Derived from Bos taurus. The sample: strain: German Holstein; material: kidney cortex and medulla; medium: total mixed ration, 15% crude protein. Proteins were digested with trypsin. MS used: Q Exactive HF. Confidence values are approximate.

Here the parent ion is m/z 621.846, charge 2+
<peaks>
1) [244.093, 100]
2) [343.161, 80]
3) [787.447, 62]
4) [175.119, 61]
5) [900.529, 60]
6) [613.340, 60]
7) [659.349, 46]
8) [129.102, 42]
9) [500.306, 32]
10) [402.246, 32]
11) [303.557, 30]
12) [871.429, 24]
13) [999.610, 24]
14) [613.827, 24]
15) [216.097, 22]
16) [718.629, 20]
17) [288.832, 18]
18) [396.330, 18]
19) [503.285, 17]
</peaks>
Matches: {"NEVLKQEVQR": "99%"}
Modified residues: none | Chemical formula: C52H91N17O18 | Calculated mass: 1241.6728 Da | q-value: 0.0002 | Neutral mass: 1241.677 Da
Peak labels:
<peaks>
1) [244.093, 100] b2+
2) [343.161, 80] b3+
3) [787.447, 62] y6+
4) [175.119, 61] y1+
5) [900.529, 60] y7+
6) [613.340, 60] precursor-NH3++
7) [659.349, 46] y5+
8) [129.102, 42] ?
9) [500.306, 32] y8++
10) [402.246, 32] y3+
11) [303.557, 30] ?
12) [871.429, 24] ?
13) [999.610, 24] y8+
14) [613.827, 24] ?
15) [216.097, 22] a2+
16) [718.629, 20] ?
17) [288.832, 18] ?
18) [396.330, 18] ?
19) [503.285, 17] ?
</peaks>